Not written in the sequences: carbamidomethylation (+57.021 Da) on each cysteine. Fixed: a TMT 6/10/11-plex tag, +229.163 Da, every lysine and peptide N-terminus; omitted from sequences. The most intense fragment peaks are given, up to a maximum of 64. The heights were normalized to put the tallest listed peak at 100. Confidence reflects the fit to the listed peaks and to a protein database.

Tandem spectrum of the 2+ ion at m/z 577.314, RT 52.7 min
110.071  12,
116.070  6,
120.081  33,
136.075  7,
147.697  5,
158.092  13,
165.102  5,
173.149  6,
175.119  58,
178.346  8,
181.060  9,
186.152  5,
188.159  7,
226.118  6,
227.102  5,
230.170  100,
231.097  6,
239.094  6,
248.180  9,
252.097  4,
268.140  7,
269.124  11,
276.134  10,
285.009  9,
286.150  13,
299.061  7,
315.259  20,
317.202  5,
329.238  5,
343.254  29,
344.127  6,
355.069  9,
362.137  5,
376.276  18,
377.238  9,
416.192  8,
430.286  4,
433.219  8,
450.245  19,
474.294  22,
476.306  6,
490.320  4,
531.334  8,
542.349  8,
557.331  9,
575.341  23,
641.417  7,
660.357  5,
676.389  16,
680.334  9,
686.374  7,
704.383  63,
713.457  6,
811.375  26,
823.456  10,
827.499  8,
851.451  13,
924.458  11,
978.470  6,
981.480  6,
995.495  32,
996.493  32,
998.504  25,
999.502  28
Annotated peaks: {"175.119": "y1+ +R", "450.245": "y3+ +FQ", "680.334": "y5+ +TE", "811.375": "y6+ +M", "343.254": "b1+ +I", "474.294": "b2+ +M", "575.341": "b3+ +T", "704.383": "b4+ +E", "851.451": "b5+ +F", "158.092": "y1-NH3+", "286.150": "y2-NH3+", "433.219": "y3-NH3+", "557.331": "b3-H2O+", "686.374": "b4-H2O+", "315.259": "a1+", "676.389": "a4+", "823.456": "a5+", "231.097": "TE internal", "276.134": "FQ internal", "344.127": "MTE-H2O internal", "362.137": "MTE internal", "120.081": "Imm-F", "230.170": "cleaved tag"}
First choice: IMTEFQR (prob. 0.99)
Calculated monoisotopic mass: 1152.6164 Da; Intensity explained: 58%; Backbone bonds with an ion: 6 of 6; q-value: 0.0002; Measured neutral mass: 1152.613 Da; Order not fixed by the main ion series: none

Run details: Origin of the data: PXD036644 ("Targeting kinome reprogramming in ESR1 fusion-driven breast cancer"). The study covers Homo sapiens and Mus musculus. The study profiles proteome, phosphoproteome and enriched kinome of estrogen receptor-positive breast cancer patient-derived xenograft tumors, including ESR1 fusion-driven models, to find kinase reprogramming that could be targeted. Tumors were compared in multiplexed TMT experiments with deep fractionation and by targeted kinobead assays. Sample details: material: patient-derived xenograft tumor; clinical group: ER-positive breast cancer; fraction: 04. Proteins were digested with trypsin. Instrument and fragmentation method: LTQ Orbitrap, HCD.